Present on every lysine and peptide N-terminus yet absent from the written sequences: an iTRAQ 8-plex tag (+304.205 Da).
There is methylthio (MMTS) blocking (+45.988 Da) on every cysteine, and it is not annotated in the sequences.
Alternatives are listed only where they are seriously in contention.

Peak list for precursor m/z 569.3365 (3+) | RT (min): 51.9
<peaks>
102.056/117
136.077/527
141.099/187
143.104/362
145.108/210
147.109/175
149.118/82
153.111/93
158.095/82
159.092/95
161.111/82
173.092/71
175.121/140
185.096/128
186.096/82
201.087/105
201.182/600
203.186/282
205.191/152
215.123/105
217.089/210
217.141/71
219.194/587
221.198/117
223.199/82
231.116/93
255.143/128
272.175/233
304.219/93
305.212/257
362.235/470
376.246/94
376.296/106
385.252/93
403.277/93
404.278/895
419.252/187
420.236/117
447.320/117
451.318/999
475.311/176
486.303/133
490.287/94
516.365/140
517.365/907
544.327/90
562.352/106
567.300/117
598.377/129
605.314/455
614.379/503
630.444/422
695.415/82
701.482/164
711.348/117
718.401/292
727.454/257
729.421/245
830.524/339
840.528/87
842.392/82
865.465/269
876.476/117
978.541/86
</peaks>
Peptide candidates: {"VILAEFDYK": "almost certain, 99%"}
Formula: C67[13C]14H128N16[15N]2O21
Mass error: -2.1 ppm
Explained intensity: 36%
Bonds covered: 7 of 8
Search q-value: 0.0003
Protein: Sulfide:quinone oxidoreductase, mitochondrial (SQOR, Q9Y6N5)
Protein positions: 388-396
Neutral mass: 1704.988 Da
What each peak is: Imm-Y 136.08; tag ion 305.21; b1 404.28; y1 451.32; b2 517.37; y2 614.38; b3 630.44; b4 701.48; b5 830.52; y4 876.48

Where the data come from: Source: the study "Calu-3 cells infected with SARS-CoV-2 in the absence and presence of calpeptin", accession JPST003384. The origin of the sample is Homo sapiens. The sample: strain: Calu-3; material: cells. For digestion, trypsin was used. The mass spectrometer was TripleTOF 5600.